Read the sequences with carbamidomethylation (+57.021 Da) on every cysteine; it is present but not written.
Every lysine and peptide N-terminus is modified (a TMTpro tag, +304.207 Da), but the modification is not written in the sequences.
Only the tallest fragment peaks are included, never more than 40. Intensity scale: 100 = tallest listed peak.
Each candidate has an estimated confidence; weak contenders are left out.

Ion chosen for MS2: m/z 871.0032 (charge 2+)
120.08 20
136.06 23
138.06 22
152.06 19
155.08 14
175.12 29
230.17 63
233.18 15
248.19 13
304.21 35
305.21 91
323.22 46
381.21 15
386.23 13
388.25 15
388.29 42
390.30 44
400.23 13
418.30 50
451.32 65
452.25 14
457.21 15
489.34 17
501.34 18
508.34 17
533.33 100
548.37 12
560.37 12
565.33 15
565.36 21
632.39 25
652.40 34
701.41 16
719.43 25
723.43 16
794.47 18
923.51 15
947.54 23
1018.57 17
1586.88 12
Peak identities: 533.33: b2, 305.21: intact tag, 451.32: y1, 418.30: b1, 390.30: a1, 652.40: y4, 719.43: b4, 632.39: b3, 947.54: b6, 565.36: y3, 794.47: y6, 1018.57: b7, 508.34: y2, 701.41: b4-H2O, 723.43: y5, 923.51: y7
Candidate sequences:
* IDVSVEAASGGK (secure)
Modifications: only the fixed ones | Chemical formula: C63[13C]14H131N15[15N]4O25 | Monoisotopic mass: 1739.9915 Da | Explained intensity: 53% | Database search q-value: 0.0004 | Neutral mass: 1739.992 Da

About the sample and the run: Taxon: Mus musculus. Experimental condition: run type: fraction series; material: leukemia cells from xenograft; health: CRLF2-rearranged Ph-like B-cell acute lymphoblastic leukemia; treatment: ruxolitinib in vivo; extract: TiO2 phosphopeptide enrichment; mixed channels: ruxolitinib 0, 3, 7, 28, 56 days in two xenograft models; fraction: 17. Digestion was done with trypsin. Fragmentation was carried out by HCD, with Q Exactive HF as the instrument.